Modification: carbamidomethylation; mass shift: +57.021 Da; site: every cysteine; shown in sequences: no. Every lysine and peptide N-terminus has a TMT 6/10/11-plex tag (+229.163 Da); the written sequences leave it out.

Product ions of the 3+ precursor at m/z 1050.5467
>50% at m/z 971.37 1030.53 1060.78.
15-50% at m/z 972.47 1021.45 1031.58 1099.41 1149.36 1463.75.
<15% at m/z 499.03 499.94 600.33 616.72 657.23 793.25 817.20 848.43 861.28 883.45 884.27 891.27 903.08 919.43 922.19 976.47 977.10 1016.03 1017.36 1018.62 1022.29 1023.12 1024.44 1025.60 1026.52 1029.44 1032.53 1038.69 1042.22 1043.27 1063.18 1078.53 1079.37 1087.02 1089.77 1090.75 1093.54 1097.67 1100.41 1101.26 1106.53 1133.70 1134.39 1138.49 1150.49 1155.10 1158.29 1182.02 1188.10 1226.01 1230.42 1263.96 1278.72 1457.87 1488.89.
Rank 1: IGQELLFPPQENVQEVGAPGGCTPNLR
Confidence: very likely
Modifications: only the fixed ones; Error: +0.1 ppm; Matched intensity: 60%; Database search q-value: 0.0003; Protein: Proline-rich coiled-coil 2B (Prrc2b, F8WHT3); Precursor neutral mass: 3148.618 Da
Marked peaks:
  1030.53 b7
  971.37 y9
  1060.78 y20 2+
  1031.58 b7 M+1
  1099.41 y11
  972.47 y9 M+1
  1463.75 b11-H2O
  1026.52 b16 2+
  883.45 b6
  1133.70 y21 2+
  1100.41 y11 M+1
  600.33 y5
  1024.44 y10-H2O
  657.23 b4
  1138.49 b19 2+
  884.27 b6 M+1
  976.47 b15 2+

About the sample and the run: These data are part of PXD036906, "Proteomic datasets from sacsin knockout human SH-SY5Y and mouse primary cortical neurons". The specimen is from Mus musculus. The proteins had been digested by trypsin. Fragmented using CID. Fragment tolerance: 0.5 m/z.